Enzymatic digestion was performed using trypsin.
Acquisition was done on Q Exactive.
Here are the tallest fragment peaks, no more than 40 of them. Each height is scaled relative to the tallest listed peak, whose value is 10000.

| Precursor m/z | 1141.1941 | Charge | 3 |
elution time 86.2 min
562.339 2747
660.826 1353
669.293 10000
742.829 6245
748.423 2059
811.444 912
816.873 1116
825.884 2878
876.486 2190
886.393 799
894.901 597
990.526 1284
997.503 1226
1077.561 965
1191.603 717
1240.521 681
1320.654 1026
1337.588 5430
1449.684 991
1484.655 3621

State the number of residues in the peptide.
26 residues long.

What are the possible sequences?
{"(+304.21)-SVAWQNSNEENSSSIFPY(+79.97)GETFLFQR": "firm, 99%"}

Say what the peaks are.
669.293 [y10²⁺] | 742.829 [y11²⁺] | 1337.588 [y10] | 1484.655 [y11] | 876.486 [b5] | 748.423 [b4] | 990.526 [b6] | 997.503 [y8] | 1320.654 [b9] | 1449.684 [b10] | 1077.561 [b7] | 811.444 [y6] | 886.393 [y14²⁺] | 1191.603 [b8] | 1240.521 [y9]

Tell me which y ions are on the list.
y6, y8, y9, y10, y11 and y14.

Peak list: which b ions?
b4, b5, b6, b7, b8, b9 and b10.

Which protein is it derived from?
Arf-GAP with Rho-GAP domain, ANK repeat and PH domain-containing protein 2 (ARAP2, Q8WZ64), residues 317 to 342.